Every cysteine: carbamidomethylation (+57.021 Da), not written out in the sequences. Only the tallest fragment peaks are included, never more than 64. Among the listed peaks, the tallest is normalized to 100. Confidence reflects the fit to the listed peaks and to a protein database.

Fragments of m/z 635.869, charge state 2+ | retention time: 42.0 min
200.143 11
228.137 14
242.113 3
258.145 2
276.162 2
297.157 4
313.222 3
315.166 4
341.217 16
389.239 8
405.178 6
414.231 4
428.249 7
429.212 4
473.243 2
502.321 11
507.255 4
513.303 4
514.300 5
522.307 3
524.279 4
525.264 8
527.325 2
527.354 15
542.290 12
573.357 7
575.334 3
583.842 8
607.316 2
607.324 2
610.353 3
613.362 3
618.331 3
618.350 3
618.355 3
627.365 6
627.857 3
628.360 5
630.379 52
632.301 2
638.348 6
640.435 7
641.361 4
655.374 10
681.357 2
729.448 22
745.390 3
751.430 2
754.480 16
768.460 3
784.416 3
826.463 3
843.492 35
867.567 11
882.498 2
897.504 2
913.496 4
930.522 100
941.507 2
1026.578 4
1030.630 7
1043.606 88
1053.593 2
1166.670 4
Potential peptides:
#1 NILSNVGALLEK | 0.99
Modified residues: none
Molecular formula: C56H99N15O18
Calculated mass: 1269.7293 Da
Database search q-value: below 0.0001
Precursor neutral mass: 1269.723 Da
Peak labels:
258.145 y2-H2O
297.157 internal LSN-H2O
313.222 a3
315.166 internal LSN
341.217 b3
389.239 y3
414.231 internal LSNV
428.249 b4
502.321 y4
513.303 y10-H2O++
514.300 a5
522.307 y10++
524.279 b5-H2O
525.264 b5-NH3
542.290 b5
573.357 y5
613.362 a6
630.379 y6
641.361 b6
681.357 b7-NH3
729.448 y7
826.463 y8-NH3
843.492 y8
882.498 b9
913.496 y9-NH3
930.522 y9
1026.578 y10-NH3
1043.606 y10

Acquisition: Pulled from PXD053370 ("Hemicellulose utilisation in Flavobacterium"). The material is from Flavobacterium sp. F52. Conditions of this sample: strain: DSM2064 (UW101); material: whole cells; medium: minimal A medium with xyloglucan. The enzyme used for digestion was trypsin. Run on Orbitrap Fusion.